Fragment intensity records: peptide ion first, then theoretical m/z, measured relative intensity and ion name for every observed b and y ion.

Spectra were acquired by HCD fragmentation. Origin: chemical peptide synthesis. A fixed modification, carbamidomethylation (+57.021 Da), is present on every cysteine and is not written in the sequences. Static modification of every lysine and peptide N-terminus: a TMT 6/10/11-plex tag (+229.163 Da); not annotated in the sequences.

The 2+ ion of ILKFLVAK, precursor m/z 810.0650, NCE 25
447.313 / 999 [y(2)]
1172.817 / 839 [b(6)]
376.276 / 679 [y(1)]
806.534 / 519 [y(5)]
813.596 / 500 [b(3)]
1073.749 / 490 [b(5)]
343.254 / 470 [b(1)]
1243.854 / 440 [b(7)]
1276.876 / 440 [y(7)]
638.941 / 390 [y(7) 2+]
659.465 / 380 [y(4)]
546.381 / 340 [y(3)]
1163.792 / 320 [y(6)]
456.338 / 200 [b(2)]
586.912 / 120 [b(6) 2+]

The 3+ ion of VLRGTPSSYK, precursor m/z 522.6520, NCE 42
376.276 / 999 [y(1)]
626.371 / 619 [y(3)]
713.403 / 619 [y(4)]
810.456 / 539 [y(5)]
329.239 / 480 [b(1)]
539.339 / 470 [y(2)]
442.323 / 340 [b(2)]
299.716 / 230 [b(3) 2+]
405.732 / 120 [y(5) 2+]
514.309 / 120 [b(8) 2+]
378.750 / 110 [b(5) 2+]
968.525 / 110 [y(7)]
595.840 / 90 [b(9) 2+]
619.359 / 70 [y(9) 2+]
470.793 / 50 [b(7) 2+]
328.226 / 40 [b(4) 2+]
562.817 / 40 [y(8) 2+]
598.424 / 40 [b(3)]
1027.610 / 40 [b(8)]
1190.673 / 40 [b(9)]
756.493 / 30 [b(5)]

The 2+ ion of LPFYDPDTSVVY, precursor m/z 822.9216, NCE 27
865.466 / 999 [b(5)]
1364.694 / 320 [b(10)]
281.150 / 200 [y(2)]
750.439 / 200 [b(4)]
1265.625 / 190 [b(9)]
1077.545 / 140 [b(7)]
343.254 / 90 [b(1)]
587.375 / 80 [b(3)]
1178.593 / 70 [b(8)]
182.081 / 40 [y(1)]
780.377 / 20 [y(7)]
1463.762 / 10 [b(11)]

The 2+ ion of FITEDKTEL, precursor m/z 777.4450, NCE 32
711.898 / 999 [b(8) 2+]
719.450 / 779 [y(4)]
835.440 / 739 [b(5)]
377.239 / 619 [b(1)]
1064.567 / 509 [y(7)]
490.323 / 450 [b(2)]
1177.651 / 340 [y(8)]
596.853 / 310 [b(6) 2+]
647.376 / 300 [b(7) 2+]
720.413 / 280 [b(4)]
834.477 / 230 [y(5)]
591.370 / 150 [b(3)]
963.520 / 140 [y(6)]

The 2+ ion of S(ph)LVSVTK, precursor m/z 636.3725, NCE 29
663.424 / 999 [y(4)]
397.169 / 569 [b(1)]
477.323 / 509 [y(2)]
609.321 / 490 [b(3)]
875.576 / 460 [y(6)]
762.492 / 400 [y(5)]
376.276 / 290 [y(1)]
576.392 / 290 [y(3)]
510.253 / 80 [b(2)]

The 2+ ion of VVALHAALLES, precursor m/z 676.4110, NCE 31
446.284 / 999 [b(7) 2+]
502.826 / 599 [b(8) 2+]
410.766 / 360 [b(6) 2+]
375.247 / 180 [b(5) 2+]
623.890 / 140 [b(10) 2+]
559.368 / 120 [b(9) 2+]
612.428 / 70 [b(4)]
749.487 / 30 [b(5)]
499.344 / 20 [b(3)]
820.524 / 20 [b(6)]
891.561 / 10 [b(7)]